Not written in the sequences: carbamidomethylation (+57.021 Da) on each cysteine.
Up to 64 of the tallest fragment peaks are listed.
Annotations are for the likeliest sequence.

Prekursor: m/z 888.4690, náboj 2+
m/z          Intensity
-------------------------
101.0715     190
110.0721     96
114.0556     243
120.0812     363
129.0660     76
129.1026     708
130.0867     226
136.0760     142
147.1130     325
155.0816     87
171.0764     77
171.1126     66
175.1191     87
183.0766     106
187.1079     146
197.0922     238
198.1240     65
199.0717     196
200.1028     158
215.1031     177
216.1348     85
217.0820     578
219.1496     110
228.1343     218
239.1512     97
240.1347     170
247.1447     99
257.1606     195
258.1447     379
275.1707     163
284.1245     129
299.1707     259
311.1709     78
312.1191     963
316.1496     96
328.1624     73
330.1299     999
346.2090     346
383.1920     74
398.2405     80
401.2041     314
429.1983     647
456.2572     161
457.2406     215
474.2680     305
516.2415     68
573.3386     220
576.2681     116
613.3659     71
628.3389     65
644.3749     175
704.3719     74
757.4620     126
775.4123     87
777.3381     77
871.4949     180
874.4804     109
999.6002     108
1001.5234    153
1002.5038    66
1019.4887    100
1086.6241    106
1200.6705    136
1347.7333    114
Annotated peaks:
mz,ion
147.11,y1 +K
275.17,y2 +Q
346.21,y3 +A
474.27,y4 +Q
573.34,y5 +V
644.37,y6 +A
757.46,y7 +L
871.49,y8 +N
999.60,y9 +K
1086.62,y10 +S
1200.67,y11 +N
1347.73,y12 +F
114.06,b1 +(+42.01)-A
215.10,b2 +T
330.13,b3 +D
429.20,b4 +V
576.27,b5 +F
777.34,b7 +NS
1019.49,b9 +KN
129.10,y1-H2O
130.09,y1-NH3
257.16,y2-H2O
258.14,y2-NH3
456.26,y4-H2O
457.24,y4-NH3
197.09,b2-H2O
312.12,b3-H2O
187.11,a2
401.20,a4
171.11,int. AV
198.12,int. SK-H2O
199.07,int. TD-H2O
200.10,int. QA
216.13,int. SK
217.08,int. TD
219.15,int. VF-CO
228.13,int. NL
247.14,int. VF
299.17,int. NLA
316.15,int. TDV
328.16,int. QAQ
398.24,int. NLAV
101.07,imm Q
120.08,imm F
ID: (+42.01)-ATDVFNSKNLAVQAQK (firm)
PTMs: acetylation on the N-terminus
Calculated mass: 1774.9214 Da
Error: +1.2 ppm
Share of listed intensity explained: 85%
Cleavages seen: 15 of 15
From protein: Tumor necrosis factor alpha-induced protein 8 (TNFAIP8, O95379)
Residues: 12-27
Observed mass: 1774.923 Da

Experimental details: Sampled organism(s): Homo sapiens. Recorded for this sample: material: peripheral blood mononuclear cells; treatment: inflammatory stimulation; extract: cytoplasmic protein fraction; method: Q Exactive, shotgun LC-MS/MS. The spectra were recorded with HCD fragmentation.